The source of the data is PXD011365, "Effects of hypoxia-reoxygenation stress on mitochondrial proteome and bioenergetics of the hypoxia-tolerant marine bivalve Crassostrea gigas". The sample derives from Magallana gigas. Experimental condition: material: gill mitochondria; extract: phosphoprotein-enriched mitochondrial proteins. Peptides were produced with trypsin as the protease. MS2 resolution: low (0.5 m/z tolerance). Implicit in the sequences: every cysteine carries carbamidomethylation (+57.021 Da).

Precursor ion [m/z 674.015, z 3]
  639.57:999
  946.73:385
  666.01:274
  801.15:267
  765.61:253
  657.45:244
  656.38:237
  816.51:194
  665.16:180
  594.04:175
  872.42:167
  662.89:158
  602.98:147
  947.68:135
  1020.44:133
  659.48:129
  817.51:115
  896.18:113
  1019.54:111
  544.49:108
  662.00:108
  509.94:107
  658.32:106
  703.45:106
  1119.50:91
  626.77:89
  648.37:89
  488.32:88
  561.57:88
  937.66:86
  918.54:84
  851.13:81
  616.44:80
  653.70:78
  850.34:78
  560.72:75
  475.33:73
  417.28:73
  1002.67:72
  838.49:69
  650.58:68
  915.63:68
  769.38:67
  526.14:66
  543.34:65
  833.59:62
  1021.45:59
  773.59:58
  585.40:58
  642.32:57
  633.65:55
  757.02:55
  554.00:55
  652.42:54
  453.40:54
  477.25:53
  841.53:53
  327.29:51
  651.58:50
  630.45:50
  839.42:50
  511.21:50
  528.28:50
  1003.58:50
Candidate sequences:
#1 KTDYSTHGQSVIIDNTLK	99%
Modifications: none | Theoretical neutral mass: 2019.0273 Da | Share of listed intensity explained: 29% | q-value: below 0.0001 | Species: Magallana gigas | Neutral mass: 2019.023 Da
Peaks accounted for: {"946.73": "y17++", "816.51": "y7", "662.89": "y12++", "602.98": "b11++", "659.48": "b12++", "817.51": "y7 M+1", "896.18": "y16++", "544.49": "b10-H2O++", "509.94": "b9++", "703.45": "y6", "937.66": "b17++ or y17-H2O++", "475.33": "y4", "417.28": "b7++", "1002.67": "y9", "838.49": "y15++", "915.63": "y8", "773.59": "b14++", "757.02": "y14++", "1003.58": "y9 M+1"}